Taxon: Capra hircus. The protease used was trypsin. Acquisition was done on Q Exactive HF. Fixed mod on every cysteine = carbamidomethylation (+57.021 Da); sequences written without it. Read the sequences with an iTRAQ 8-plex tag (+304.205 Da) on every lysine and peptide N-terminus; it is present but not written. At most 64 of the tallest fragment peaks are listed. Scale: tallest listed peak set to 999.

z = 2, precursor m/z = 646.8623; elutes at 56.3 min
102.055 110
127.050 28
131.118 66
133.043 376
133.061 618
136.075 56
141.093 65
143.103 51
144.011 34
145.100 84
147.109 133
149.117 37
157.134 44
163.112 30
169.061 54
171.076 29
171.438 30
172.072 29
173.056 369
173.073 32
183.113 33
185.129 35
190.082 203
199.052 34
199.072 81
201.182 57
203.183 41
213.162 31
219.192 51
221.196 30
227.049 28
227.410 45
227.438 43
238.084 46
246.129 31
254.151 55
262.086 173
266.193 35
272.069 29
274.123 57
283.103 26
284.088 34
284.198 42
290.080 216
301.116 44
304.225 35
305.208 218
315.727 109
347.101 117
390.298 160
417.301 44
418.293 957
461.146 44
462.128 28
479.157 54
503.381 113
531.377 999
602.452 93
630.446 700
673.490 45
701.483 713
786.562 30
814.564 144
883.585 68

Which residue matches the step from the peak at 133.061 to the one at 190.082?
The spacing comes out at 57.021. That corresponds to glycine (G), residue mass 57.021.

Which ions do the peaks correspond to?
102.055 immonium E | 133.043 immonium C(cam) | 133.061 y1 | 157.134 internal-AL-28 | 172.072 y2-18 | 173.056 y2-17 | 185.129 internal-AL | 190.082 y2 | 262.086 internal-CE-28 | 272.069 internal-CE-18 | 284.198 internal-LVA | 290.080 internal-CE | 301.116 y3-18 | 347.101 internal-CEG | 390.298 a1 | 418.293 b1 | 461.146 y4-18 | 462.128 y4-17 | 479.157 y4 | 503.381 a2 | 531.377 b2 | 602.452 a3 | 630.446 b3 | 673.490 a4 | 701.483 b4 | 814.564 b5

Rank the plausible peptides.
ILVALCEGN, 99%

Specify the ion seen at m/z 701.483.
That's b4 at m/z 701.483, in other words the first 4 residues (ILVA), charge 1+.

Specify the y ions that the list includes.
y1, y2 and y4.